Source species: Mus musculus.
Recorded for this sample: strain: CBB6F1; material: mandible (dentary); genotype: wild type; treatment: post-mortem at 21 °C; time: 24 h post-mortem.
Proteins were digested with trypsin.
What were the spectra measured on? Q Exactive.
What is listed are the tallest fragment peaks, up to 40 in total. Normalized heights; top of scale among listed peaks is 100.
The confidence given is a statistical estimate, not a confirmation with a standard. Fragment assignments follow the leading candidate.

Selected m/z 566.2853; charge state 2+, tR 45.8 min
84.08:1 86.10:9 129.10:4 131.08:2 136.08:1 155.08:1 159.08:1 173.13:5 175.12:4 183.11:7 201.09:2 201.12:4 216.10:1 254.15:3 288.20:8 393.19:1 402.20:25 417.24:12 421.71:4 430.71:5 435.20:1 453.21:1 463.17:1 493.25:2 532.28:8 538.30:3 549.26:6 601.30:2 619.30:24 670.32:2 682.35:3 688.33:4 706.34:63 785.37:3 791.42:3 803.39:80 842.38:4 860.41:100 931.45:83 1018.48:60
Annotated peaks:
mz,ion
175.12,y1 +R
288.20,y2 +I
417.24,y3 +E
532.28,y4 +D
619.30,y5 +S
706.34,y6 +S
803.39,y7 +P
402.20,y7^2
860.41,y8 +G
430.71,y8^2
931.45,y9 +A
1018.48,y10 +S
201.12,b2 +IS
601.30,y5-H2O
688.33,y6-H2O
785.37,y7-H2O
393.19,y7-H2O^2
421.71,y8-H2O^2
183.11,b2-H2O
254.15,b3-H2O
173.13,a2
131.08,internal SA-CO
155.08,internal GP
159.08,internal SA
216.10,internal SAG
86.10,Imm-L/I
Sequences that fit:
1) ISAGPSSDEIR	almost certain
PTMs: none
Chemical formula: C46H78N14O19
Calculated monoisotopic mass: 1130.5568 Da
Intensity explained: 93%
Bond coverage: 10 of 10
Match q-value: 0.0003
Protein: Collagen alpha-3(VI) chain (Col6a3, E9PWQ3)
Residues: 352-362
Organism: Mus musculus
Precursor neutral mass: 1130.556 Da
Residues whose order the peaks leave open: none